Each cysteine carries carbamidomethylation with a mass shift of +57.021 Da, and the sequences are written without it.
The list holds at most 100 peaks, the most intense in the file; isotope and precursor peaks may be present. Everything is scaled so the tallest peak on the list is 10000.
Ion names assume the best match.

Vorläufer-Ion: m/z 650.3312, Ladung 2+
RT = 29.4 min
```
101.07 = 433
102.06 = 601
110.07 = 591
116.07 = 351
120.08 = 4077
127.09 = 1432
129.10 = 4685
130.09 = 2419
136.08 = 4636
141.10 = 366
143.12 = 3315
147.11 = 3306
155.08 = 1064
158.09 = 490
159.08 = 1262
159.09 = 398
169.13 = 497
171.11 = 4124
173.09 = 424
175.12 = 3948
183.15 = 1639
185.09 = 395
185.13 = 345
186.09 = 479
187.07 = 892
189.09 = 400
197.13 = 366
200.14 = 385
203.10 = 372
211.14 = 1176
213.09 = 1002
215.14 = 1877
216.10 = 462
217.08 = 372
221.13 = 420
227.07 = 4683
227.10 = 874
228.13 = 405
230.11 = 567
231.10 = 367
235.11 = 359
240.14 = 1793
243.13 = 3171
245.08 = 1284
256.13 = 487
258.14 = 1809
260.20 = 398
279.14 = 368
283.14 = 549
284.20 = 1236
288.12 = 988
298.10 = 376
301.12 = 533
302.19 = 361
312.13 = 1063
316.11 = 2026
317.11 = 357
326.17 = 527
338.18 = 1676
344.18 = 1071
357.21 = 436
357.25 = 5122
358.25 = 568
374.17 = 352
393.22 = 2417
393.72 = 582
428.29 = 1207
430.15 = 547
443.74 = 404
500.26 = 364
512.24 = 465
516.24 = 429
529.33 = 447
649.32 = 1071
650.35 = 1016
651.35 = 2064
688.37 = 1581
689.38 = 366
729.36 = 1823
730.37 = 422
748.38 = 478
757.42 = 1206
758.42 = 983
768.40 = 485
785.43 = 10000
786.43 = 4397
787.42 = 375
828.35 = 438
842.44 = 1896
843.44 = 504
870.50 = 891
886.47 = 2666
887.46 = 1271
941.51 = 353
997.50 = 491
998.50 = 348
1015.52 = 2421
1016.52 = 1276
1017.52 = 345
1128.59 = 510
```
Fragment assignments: 147.11 is y1+ | 260.20 is y2+ | 357.25 is y3+ | 428.29 is y4+ | 529.33 is y5+ | 757.42 is y7+ | 870.50 is y8+ | 245.08 is b2+ | 316.11 is b3+ | 430.15 is b4+ | 129.10 is y1-H2O+ | 130.09 is y1-NH3+ | 227.07 is b2-H2O+ | 298.10 is b3-H2O+ | 102.06 is a1+ | 217.08 is a2+ | 288.12 is a3+ | 301.12 is internal DAN | 317.11 is b3+ 13C | 358.25 is y3+ 13C | 758.42 is y7+ 13C
Peptide call: [+42.0106]-SDANINNTAPIK (prob. 0.99)
Mods: acetylation on the N-terminus
Elemental formula: C54H90N16O21
Monoisotopic mass: 1298.6466 Da
Precursor error: +0.9 ppm
Explained intensity: 26%
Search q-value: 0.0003
Source protein: Uncharacterized protein (PTTT1_LOCUS2266, A0A8J9S1Q5)
Order taken from the database: S1-D2

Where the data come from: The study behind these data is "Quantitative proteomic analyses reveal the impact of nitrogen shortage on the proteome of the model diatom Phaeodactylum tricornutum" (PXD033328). The biological material was derived from Phaeodactylum tricornutum. Conditions of this sample: strain: Pt1 CCMP2561; material: cells; time: 7 days. The enzyme used for digestion was trypsin. Tandem mass spectra were obtained on Q Exactive HF by means of HCD fragmentation.